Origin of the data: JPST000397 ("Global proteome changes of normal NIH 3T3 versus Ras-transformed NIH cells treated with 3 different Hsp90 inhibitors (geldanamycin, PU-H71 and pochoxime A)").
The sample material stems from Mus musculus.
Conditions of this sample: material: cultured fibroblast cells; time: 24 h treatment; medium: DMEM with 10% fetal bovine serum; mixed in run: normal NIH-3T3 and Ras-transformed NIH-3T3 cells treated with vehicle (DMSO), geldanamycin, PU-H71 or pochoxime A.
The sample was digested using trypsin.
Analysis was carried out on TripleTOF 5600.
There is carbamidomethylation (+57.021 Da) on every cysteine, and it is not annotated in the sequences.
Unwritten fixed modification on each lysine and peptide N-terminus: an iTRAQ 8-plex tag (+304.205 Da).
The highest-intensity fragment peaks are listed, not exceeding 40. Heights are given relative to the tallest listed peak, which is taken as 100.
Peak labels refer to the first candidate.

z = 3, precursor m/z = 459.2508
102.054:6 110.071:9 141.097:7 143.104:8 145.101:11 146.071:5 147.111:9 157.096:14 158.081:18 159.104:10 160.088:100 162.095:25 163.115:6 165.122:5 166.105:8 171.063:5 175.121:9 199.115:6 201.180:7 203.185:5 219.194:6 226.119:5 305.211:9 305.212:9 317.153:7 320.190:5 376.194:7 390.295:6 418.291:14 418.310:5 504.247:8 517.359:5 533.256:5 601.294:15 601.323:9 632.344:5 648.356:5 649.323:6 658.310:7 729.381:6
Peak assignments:
- y1, 175.121
- y3, 376.194
- y4, 504.247
- y5, 601.294
- b1, 418.291
- b2, 517.359
- a1, 390.295
- E immonium, 102.054
- cleaved tag, 305.211
Peptide call: IVEEPQSNR
P(correct): 99%
Other contenders: none found
Elemental formula: C51[13C]7H98N17[15N]O20
Theoretical neutral mass: 1374.7410 Da
Explained intensity: 19%
Observed mass: 1374.731 Da
Order not shown by the fragments: S7-N8